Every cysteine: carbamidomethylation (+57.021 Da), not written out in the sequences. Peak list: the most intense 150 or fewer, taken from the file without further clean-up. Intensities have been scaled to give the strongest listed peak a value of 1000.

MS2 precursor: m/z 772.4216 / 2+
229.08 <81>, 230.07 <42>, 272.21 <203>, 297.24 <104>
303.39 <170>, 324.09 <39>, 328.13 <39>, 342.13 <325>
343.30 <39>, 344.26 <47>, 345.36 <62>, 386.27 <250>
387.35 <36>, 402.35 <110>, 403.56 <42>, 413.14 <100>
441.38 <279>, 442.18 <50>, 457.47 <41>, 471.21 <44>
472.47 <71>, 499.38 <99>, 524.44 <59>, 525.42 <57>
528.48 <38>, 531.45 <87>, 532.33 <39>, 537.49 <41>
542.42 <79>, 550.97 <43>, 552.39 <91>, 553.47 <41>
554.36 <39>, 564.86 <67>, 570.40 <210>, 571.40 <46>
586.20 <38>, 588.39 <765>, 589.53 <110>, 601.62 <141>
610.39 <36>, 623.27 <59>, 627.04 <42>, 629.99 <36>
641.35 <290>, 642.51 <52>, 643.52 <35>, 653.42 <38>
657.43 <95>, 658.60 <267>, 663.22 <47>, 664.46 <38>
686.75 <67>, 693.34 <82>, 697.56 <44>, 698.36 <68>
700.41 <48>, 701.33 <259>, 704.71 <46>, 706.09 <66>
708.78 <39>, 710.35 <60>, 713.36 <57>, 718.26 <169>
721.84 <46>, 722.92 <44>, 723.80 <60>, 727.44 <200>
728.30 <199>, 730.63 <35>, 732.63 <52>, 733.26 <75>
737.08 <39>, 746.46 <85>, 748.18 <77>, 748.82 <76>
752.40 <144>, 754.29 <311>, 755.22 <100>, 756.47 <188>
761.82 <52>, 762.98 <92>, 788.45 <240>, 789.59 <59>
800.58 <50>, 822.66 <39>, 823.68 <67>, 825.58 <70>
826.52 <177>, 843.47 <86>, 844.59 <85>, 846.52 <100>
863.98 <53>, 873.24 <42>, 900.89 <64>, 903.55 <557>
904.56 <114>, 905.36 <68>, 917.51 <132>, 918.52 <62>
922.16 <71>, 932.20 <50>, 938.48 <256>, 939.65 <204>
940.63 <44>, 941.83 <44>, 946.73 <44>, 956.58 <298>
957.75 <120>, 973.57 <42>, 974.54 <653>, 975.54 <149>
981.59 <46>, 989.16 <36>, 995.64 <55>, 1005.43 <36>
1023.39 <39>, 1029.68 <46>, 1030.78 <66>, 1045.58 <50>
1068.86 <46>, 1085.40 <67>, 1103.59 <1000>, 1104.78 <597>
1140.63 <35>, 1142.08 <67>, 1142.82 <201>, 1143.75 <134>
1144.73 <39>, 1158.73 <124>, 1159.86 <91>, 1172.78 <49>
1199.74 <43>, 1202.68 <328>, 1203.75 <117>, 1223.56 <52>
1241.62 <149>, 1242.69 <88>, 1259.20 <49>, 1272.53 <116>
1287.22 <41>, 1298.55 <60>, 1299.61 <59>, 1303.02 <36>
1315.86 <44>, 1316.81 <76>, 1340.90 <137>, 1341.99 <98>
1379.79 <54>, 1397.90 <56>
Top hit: unidentified
Observed mass: 1542.829 Da

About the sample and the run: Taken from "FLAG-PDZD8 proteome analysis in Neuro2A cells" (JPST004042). The sample is from Mus musculus. Sample conditions: strain: Neuro2A; material: cells; extract: anti-FLAG immunoprecipitate, SDS-PAGE separated. Protein digestion was performed with trypsin. For these measurements the instrument was LTQ Orbitrap. Low-resolution MS/MS; allow 0.5 m/z on fragment masses.